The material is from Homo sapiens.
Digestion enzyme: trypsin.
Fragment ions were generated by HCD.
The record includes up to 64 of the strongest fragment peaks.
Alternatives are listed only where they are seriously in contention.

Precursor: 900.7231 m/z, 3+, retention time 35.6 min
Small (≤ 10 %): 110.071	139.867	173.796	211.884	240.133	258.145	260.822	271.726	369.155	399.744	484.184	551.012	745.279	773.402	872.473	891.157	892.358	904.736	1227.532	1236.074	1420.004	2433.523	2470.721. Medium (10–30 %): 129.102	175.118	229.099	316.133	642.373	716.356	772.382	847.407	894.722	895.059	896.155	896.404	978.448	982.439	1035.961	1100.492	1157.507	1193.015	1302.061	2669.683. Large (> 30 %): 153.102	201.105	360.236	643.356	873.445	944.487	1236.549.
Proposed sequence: PMSANEDFDFDTEEKATEPAN(+0.98)GKR [0.99]
Mods: deamidation on N21
Mass error: -6.7 ppm
From protein: Putative ankyrin repeat domain-containing protein 26-like protein (ANKRD26P1, Q6NSI1)
Location: 278-301
Observed mass: 2699.147 Da
What each peak is:
175.118 y1
201.105 a2
229.099 b2
240.133 int EK-H2O
258.145 int EK
316.133 b3
360.236 y3
369.155 b4-H2O
484.184 b5-NH3
643.356 y6
716.356 y13^2
745.279 b7
772.382 y7
847.407 y15^2
873.445 y8
892.358 b8
894.722 parent-H2O^3
895.059 parent-NH3^3
896.404 y16-NH3^2
944.487 y9
978.448 y17^2
1035.961 y18^2
1100.492 y19^2
1157.507 y20^2
1193.015 y21^2
1227.532 y22-H2O^2
1236.549 y22^2
1302.061 y23^2